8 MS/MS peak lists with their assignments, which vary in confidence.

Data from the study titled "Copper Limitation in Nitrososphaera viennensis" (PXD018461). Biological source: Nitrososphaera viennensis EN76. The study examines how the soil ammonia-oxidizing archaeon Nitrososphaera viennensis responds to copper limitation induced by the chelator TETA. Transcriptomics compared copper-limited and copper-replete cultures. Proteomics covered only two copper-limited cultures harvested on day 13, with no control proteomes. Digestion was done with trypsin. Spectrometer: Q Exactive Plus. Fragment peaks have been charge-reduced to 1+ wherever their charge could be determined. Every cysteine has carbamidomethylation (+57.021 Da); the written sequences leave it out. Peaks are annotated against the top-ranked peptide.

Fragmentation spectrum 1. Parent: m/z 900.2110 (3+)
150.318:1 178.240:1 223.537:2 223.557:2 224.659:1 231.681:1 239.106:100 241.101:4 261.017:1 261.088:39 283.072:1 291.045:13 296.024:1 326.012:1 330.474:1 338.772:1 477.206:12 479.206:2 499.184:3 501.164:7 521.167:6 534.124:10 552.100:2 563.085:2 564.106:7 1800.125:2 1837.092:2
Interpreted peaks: -
Likeliest peptide: no confident match

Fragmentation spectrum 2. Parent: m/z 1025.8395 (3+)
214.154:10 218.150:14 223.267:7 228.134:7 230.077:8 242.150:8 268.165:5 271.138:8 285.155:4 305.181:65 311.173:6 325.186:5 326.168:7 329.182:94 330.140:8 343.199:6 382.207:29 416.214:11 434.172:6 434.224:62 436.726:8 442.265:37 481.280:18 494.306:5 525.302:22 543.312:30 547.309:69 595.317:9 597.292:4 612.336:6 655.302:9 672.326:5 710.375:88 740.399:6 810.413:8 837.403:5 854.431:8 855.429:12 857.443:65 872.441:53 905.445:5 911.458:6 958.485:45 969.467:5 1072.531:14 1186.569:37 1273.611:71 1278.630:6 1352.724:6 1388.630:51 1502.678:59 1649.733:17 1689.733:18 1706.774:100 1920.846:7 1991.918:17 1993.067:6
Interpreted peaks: -
Likeliest peptide: no reliable match

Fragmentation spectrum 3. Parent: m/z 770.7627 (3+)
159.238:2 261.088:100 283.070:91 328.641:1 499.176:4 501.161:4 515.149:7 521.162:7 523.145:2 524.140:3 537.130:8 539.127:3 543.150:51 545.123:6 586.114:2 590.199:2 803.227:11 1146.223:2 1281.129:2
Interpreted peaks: -
Likeliest peptide: unidentified

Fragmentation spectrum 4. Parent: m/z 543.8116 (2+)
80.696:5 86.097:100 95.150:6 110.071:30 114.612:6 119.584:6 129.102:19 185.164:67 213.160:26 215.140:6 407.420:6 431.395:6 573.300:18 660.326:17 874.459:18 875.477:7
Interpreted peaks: 86.10 is imm L/I, 129.10 is y(1)-H2O, 185.16 is a(2), 213.16 is b(2), 215.14 is internal TL, 573.30 is y(7), 660.33 is y(8), 874.46 is y(10)
Likeliest peptide: IVTLSPAGGGSK
Estimated confidence: good, 90%
Close rivals: none found

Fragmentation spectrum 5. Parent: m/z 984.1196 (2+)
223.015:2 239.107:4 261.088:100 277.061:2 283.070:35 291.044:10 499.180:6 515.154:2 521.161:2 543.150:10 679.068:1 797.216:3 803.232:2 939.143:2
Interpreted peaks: -
Likeliest peptide: unassigned

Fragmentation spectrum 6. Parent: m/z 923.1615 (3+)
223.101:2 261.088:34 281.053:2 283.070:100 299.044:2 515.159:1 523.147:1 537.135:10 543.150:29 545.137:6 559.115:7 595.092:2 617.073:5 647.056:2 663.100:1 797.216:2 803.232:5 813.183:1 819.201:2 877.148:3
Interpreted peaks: -
Likeliest peptide: no peptide assigned

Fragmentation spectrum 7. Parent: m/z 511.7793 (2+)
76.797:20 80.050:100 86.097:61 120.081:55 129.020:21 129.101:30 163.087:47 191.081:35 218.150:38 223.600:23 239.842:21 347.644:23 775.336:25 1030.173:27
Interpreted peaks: 86.10 is imm L/I, 129.10 is y(1)-H2O
Likeliest peptide: KAIAEAYEK
Estimated confidence: tentative, 55%
Close rivals: none found

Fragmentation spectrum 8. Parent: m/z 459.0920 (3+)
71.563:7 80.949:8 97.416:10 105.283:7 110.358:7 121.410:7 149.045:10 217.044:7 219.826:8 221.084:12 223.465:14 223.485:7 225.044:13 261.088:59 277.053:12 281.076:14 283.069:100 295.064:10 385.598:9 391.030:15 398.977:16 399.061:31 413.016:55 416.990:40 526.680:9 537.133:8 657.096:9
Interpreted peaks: -
Likeliest peptide: not identified